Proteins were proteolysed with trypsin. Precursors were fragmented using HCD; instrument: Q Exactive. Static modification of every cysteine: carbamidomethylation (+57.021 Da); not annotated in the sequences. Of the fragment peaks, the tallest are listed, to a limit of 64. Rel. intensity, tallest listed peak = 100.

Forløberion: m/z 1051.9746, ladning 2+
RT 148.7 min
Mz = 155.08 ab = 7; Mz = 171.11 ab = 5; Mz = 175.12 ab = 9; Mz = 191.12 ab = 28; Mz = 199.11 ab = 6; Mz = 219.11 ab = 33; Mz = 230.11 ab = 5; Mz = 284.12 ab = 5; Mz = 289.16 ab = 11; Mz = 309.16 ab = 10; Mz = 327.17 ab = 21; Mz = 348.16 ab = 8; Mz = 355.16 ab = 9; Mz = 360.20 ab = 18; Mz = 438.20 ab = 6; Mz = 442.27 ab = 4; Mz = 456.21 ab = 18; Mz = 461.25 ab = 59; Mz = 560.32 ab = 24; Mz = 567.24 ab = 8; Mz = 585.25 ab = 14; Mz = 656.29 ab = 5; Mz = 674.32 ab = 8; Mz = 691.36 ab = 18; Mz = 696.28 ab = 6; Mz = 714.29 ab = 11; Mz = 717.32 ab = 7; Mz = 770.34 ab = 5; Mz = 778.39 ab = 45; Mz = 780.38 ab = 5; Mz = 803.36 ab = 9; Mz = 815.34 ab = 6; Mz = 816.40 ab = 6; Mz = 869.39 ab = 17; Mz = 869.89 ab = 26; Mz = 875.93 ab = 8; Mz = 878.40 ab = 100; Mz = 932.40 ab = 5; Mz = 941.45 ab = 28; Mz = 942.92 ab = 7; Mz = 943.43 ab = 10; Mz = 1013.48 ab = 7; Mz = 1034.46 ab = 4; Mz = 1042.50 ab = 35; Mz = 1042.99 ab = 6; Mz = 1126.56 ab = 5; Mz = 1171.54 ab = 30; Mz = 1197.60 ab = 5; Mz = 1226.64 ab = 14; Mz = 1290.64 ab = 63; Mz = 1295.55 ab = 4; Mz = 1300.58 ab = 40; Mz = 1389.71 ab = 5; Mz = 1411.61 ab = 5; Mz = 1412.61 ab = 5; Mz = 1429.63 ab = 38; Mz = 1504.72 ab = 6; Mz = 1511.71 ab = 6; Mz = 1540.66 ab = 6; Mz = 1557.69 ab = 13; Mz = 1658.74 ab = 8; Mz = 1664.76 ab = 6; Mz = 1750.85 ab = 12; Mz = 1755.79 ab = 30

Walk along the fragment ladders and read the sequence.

Taking the precursor at m/z 1051.9746 with its charge of 2+, we get a neutral mass of 2101.935 Da.

From a start of water plus a proton (19.018), the y ions read from the C-terminal end:
y1 175.12: +156.10 = R
y2 289.16: +114.04 = N
y3 360.20: +71.04 = A
y4 461.25: +101.05 = T
y5 560.32: +99.07 = V
y6 691.36: +131.04 = M
y7 778.39: +87.03 = S
y8 941.45: +163.06 = Y
y9 1042.50: +101.05 = T
y10 1171.54: +129.04 = E
y11 1300.58: +129.04 = E
y12 1429.63: +129.05 = E
y13 1557.69: +128.06 = Q
y14 1658.74: +101.05 = T
y15 1755.79: +97.05 = P
Intact peptide (MH+) less the final y ion: 347.15 = an unassigned stretch

b series from the N-terminal end, starting value H+ (1.007):
b2 219.11: +218.10 = a gap, perhaps A + F
b3 348.16: +129.05 = E
b 674.32: +326.16 = an unassigned stretch
b 803.36: +129.04 = E
b 932.40: +129.04 = E

These singly charged ions give only part of the sequence: [218.10 Da]EPTQEEETYSMVTANR.

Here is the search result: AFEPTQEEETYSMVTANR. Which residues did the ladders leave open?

- AF: calculated 218.106, observed 218.10
Whole peptide: calculated 2101.926 Da, measured 2101.935.

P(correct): 0.99
Fragment ions:
171.11,int PT-28
175.12,y1
191.12,a2
199.11,int PT
219.11,b2
230.11,int TQ
289.16,y2
309.16,int PTQ-18
327.17,int PTQ
348.16,b3
360.20,y3
456.21,int EPTQ
461.25,y4
560.32,y5
585.25,int PTQEE
674.32,b6
691.36,y6
714.29,int PTQEEE
770.34,y13-18^2+
778.39,y7
803.36,b7
869.39,y15-18^2+
869.89,y15-17^2+
878.40,y15^2+
932.40,b8
941.45,y8
942.92,y16^2+
1042.50,y9
1171.54,y10
1300.58,y11
1411.61,y12-18
1412.61,y12-18 isotope
1429.63,y12
1540.66,y13-17
1557.69,y13
1658.74,y14
1755.79,y15